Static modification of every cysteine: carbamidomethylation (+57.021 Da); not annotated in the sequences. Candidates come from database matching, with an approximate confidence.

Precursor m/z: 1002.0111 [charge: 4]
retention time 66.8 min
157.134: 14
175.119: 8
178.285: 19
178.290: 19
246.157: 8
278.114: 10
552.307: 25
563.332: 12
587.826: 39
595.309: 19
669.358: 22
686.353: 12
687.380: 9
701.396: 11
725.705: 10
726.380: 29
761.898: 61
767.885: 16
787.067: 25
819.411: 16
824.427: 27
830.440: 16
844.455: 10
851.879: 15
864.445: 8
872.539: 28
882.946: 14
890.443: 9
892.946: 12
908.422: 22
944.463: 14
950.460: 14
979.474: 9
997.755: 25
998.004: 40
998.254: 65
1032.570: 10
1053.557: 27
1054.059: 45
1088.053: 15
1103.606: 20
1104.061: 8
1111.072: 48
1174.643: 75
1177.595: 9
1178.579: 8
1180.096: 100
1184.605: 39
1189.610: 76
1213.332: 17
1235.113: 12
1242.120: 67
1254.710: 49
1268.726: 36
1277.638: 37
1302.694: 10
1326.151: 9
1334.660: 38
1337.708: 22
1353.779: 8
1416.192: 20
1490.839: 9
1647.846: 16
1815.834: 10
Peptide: no confident match
Precursor neutral mass: 4004.015 Da

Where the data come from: The biological source of the sample is Escherichia coli. Sample details: fraction: peptide SEC fraction 5. Protease used: trypsin. How were the spectra acquired? On Orbitrap Fusion Lumos, using HCD.